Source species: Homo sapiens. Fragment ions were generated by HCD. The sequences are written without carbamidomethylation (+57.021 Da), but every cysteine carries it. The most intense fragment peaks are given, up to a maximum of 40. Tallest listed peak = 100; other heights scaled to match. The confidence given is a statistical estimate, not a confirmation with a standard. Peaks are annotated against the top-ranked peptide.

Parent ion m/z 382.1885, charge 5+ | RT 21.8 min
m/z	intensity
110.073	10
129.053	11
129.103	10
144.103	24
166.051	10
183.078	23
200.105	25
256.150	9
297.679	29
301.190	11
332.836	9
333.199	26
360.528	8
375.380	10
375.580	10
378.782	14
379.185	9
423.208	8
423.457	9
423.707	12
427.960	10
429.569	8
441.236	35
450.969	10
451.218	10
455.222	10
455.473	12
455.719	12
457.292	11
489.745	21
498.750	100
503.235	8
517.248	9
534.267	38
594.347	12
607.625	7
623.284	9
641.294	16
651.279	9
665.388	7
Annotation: {"y3": 301.190, "y4": 457.292, "y5": 594.347, "y5^2": 297.679, "y6": 665.388, "y6^2": 333.199, "y7^3": 256.150, "y8^2": 441.236, "y9^2": 498.750, "y9^3": 332.836, "y10^2": 534.267, "y14^3": 503.235, "b2": 200.105, "y1-H2O": 129.103, "y9-H2O^2": 489.745, "b2-NH3": 183.078, "parent-NH3^5": 378.782, "H immonium": 110.073}
Interpretation: AQSLHSDTADDTAHRPGK - confident, 99%
Modified residues: none; Error: +6.9 ppm; Explained intensity: 63%; Bonds covered: 10 of 17; Protein match: NUAK family SNF1-like kinase 2 (NUAK2, Q9H093); Residues: 384-401; Organism: Homo sapiens; Precursor neutral mass: 1905.906 Da